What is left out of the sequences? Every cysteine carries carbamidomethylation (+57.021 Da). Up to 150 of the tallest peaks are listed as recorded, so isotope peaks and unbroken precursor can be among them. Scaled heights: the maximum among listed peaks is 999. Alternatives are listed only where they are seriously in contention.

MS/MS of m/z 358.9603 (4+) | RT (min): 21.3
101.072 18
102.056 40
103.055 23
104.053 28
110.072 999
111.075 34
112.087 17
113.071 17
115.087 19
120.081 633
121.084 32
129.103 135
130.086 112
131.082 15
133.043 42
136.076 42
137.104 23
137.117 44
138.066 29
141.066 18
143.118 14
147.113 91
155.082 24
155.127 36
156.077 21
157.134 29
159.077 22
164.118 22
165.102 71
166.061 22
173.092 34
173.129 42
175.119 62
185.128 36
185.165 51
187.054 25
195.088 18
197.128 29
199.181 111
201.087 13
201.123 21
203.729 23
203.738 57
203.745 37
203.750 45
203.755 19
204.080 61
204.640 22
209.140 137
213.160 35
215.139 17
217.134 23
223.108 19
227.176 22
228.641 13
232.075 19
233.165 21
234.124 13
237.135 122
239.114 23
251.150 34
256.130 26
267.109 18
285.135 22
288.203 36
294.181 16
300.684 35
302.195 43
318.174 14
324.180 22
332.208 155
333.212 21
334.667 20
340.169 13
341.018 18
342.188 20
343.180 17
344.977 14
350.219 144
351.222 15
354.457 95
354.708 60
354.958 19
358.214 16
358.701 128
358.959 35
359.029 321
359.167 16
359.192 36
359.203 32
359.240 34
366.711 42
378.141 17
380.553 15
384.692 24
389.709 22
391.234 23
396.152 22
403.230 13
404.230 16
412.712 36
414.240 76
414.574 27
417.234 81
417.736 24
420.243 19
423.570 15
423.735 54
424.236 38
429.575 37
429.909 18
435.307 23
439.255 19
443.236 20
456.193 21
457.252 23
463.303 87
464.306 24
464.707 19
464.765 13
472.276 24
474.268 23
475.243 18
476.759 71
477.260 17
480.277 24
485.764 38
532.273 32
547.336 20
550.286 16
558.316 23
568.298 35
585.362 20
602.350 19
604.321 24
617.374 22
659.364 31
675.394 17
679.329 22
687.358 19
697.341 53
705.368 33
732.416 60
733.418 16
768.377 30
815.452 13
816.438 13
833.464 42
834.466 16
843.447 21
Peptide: HVLIHTGQRPFK (0.99)
Formula: C66H105N21O15 | Theoretical neutral mass: 1431.8099 Da | Error: +1.5 ppm | Backbone bonds with an ion: 10 of 11 | Protein match: Zinc finger protein 770 (ZNF770, Q6IQ21) | Species: Homo sapiens | Measured neutral mass: 1431.812 Da | Order not fixed by the main ion series: H1-V2
Marked peaks: Imm-Q 101.07, Imm-H 110.07, Imm-H M+1 111.08, Imm-R-NH3 112.09, Imm-F 120.08, Imm-F M+1 121.08, y1-H2O 129.10, y1-NH3 130.09, int(TG-CO) 131.08, int(TG-H2O) 141.07, y1 147.11, int(TG) 159.08, int(VL-CO) 185.17, int(LI-CO) 199.18, a2 209.14, int(VL) 213.16, int(LI) 227.18, b2 237.14, int(HT) 239.11, int(IH) 251.15, y2 294.18, b5 2+ 300.68, y8 3+ 324.18, b3-H2O 332.21, b3-H2O M+1 333.21, int(GQR) 342.19, b3 350.22, b3 M+1 351.22, parent-H2O 4+ 354.46, parent-H2O 4+ M+1 354.71, parent-H2O 4+ M+2 354.96, parent 4+ 358.96, y6 2+ 366.71, b10 3+ 380.55, y3 391.23, y7 2+ 417.23, y7 2+ M+1 417.74, b11 3+ 429.58, b11 3+ M+1 429.91, a4 435.31, int(TGQR) 443.24, b4 463.30, b4 M+1 464.31, y8-H2O 2+ 476.76, y8-H2O 2+ M+1 477.26, y8 2+ 485.76, y4 547.34, y5 675.39, y6 732.42, y6 M+1 733.42, y7-H2O 815.45, y7-NH3 816.44, y7 833.46, y7 M+1 834.47

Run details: The analysed material came from Homo sapiens. Enzyme used for proteolysis: trypsin. The fragments were produced by HCD.